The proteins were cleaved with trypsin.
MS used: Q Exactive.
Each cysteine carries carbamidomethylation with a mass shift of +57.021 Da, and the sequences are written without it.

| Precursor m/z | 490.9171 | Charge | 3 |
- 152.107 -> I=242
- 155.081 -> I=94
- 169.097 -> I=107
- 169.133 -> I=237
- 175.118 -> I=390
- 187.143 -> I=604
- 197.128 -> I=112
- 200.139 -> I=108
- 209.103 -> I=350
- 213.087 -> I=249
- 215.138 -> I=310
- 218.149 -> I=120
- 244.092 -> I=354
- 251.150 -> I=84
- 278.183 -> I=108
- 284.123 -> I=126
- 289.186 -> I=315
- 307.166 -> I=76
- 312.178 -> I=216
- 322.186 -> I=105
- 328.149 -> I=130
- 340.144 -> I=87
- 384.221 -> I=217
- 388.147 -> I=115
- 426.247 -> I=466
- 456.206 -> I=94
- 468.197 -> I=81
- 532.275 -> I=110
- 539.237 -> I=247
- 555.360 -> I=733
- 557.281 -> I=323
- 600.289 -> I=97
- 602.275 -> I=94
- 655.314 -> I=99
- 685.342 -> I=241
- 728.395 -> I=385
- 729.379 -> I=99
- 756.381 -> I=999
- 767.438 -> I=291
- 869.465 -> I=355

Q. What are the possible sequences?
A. LTGSDQIAQMHAAK
Confidence: high, 99%

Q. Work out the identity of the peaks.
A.
| m/z | ion |
|---|---|
| 218.149 | y2+ |
| 289.186 | y3+ |
| 426.247 | y4+ |
| 557.281 | y5+ |
| 685.342 | y6+ |
| 756.381 | y7+ |
| 869.465 | y8+ |
| 600.289 | y11++ |
| 215.138 | b2+ |
| 602.275 | b6+ |
| 200.139 | y2-H2O+ |
| 197.128 | b2-H2O+ |
| 456.206 | b5-H2O+ |
| 187.143 | a2+ |
| 209.103 | internal HA |
| 244.092 | internal DQ |
| 340.144 | internal MHA |
| 388.147 | internal GSDQ |
| 468.197 | internal AQMH |

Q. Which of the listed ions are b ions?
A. b2 and b6.

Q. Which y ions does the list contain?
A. y2, y3, y4, y5, y6, y7, y8 and y11.

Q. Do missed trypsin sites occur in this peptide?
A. Zero missed sites.

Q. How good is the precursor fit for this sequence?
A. Calculated m/z 490.9172 implies an error of -0.1 ppm.